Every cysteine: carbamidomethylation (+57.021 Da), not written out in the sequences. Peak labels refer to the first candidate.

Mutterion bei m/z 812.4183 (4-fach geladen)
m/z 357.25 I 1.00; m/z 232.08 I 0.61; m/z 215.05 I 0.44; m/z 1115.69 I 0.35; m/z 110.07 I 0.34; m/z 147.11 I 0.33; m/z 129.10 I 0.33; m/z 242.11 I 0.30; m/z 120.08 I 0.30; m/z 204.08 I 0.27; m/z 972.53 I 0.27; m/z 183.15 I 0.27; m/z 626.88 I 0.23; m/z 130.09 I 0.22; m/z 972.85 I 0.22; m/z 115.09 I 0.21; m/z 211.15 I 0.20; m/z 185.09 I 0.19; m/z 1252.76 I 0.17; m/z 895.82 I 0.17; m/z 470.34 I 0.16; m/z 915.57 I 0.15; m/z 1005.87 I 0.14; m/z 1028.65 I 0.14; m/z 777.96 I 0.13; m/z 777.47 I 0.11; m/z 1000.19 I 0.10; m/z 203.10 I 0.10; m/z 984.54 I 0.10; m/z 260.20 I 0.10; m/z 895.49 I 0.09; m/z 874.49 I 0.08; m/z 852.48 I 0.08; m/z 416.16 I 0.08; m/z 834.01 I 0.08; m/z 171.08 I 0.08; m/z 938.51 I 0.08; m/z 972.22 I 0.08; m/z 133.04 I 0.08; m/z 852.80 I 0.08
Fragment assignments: y1 (147.11); y2 (260.20); y3 (357.25); y4 (470.34); y8 (915.57); y9 (1028.65); y10 (1115.69); y11 (1252.76); y11^2+ (626.88); y14^2+ (777.47); y15^2+ (834.01); y22^3+ (852.48); y23^3+ (895.49); y24^3+ (938.51); y26^3+ (1005.87); b2 (232.08); y1-H2O (129.10); y1-NH3 (130.09); b4-H2O (416.16); a2 (204.08); internal LP-CO (183.15); internal TT-H2O (185.09); internal TT (203.10); internal LP (211.15); H immonium (110.07); F immonium (120.08); C(cam) immonium (133.04); y23^3+ isotope (895.82)
Proposed sequence: ACTTEEDQEKLM[Oxidation]QITSLHSLNAFLLPIK, very high
Modifications: oxidation on M12
Monoisotopic mass: 3245.6312 Da
Explained intensity: 75%
Cleavages seen: 14 of 27
Protein match: GMP synthase [glutamine-hydrolyzing] (GMPS, P49915)
Neutral mass: 3245.644 Da

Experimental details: The sample was sourced from Homo sapiens. Experimental condition: material: cell line; strain: IOSE397. Peptides were generated by digestion with trypsin. Frag. method: HCD.